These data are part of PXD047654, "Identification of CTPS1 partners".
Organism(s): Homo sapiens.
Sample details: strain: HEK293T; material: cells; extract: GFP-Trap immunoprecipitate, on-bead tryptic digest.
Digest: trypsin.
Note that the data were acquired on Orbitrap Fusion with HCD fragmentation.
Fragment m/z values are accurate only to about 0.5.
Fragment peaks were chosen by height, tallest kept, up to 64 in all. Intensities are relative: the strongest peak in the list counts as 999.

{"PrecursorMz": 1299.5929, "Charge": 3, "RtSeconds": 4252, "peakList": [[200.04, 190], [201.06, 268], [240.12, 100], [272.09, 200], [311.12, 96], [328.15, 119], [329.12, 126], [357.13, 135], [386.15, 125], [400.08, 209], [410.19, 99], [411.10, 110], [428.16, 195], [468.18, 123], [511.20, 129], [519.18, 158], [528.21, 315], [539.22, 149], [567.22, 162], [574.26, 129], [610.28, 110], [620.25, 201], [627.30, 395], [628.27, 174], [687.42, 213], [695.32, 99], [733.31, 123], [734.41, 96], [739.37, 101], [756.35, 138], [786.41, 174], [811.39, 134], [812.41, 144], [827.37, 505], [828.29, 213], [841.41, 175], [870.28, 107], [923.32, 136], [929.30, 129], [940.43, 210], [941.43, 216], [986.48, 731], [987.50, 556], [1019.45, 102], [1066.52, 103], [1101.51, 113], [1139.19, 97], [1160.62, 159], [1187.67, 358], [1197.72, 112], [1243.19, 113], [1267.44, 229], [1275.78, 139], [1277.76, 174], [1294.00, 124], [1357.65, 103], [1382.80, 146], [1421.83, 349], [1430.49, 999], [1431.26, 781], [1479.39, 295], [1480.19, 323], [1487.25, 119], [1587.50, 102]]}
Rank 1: AEAQQVEALPGPSLDQWHRS(+79.97)AGEEEDGPVLTDEQK (50%) / AEAQQVEALPGPS(+79.97)LDQWHRSAGEEEDGPVLTDEQK (25%) / none of these (25%)
Same sequence; the site is what is uncertain.
Identified fragments (top candidate): y4+ = 519.18; y5+ = 620.25; y6+ = 733.31; y9+ = 986.48; y10+ = 1101.51; y25++ = 1430.49; y26++ = 1479.39; b2+ = 201.06; b3+ = 272.09; b4+ = 400.08; b5+ = 528.21; b6+ = 627.30; b7+ = 756.35; b8+ = 827.37; b9+ = 940.43; y3-H2O+ = 386.15; y25-H2O++ = 1421.83; b5-NH3+ = 511.20; b6-NH3+ = 610.28; b7-NH3+ = 739.37; b10-H2O+ = 1019.45; a11+ = 1066.52; b6+ isotope = 628.27; b8+ isotope = 828.29; y9+ isotope = 987.50